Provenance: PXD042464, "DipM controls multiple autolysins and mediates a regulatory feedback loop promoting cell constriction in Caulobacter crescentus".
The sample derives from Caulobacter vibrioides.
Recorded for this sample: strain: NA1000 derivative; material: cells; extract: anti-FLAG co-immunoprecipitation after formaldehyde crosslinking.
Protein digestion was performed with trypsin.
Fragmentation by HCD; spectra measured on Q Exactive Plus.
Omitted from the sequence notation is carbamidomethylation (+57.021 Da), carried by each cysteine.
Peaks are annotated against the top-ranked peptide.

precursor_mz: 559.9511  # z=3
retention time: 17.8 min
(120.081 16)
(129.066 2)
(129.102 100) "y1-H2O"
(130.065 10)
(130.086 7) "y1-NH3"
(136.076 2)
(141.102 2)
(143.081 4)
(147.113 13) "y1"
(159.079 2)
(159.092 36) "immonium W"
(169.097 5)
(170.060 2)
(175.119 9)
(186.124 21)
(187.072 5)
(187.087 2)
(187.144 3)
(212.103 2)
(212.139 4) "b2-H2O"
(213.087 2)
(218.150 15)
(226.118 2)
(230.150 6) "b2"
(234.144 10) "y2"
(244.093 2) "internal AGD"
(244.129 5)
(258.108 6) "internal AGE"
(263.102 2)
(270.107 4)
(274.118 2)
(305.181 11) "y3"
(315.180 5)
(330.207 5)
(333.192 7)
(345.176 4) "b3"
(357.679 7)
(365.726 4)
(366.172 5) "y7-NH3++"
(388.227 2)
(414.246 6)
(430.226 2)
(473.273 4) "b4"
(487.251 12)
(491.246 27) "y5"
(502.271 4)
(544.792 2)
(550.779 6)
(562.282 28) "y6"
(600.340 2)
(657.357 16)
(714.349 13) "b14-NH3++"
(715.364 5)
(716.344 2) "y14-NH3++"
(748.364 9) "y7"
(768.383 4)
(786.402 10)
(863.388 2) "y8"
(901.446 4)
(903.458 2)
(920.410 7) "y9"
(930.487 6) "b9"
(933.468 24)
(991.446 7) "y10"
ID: TKDKTIAGDWAGEASK 0.99
PTMs: none
Formula: C72H116N20O26
Measured neutral mass: 1676.831 Da
Order not shown by the fragments: T1-K2, T5-I6, G12-E13
Likely also present: GKFEGLGPDAK/2 at m/z 559.80, with 186.12: b2 | 218.15: y2 | 333.19: b3 | 430.23: y4 | 487.25: y5 | 657.36: y7 | 786.40: y8 | 901.45: b9 | 933.47: y9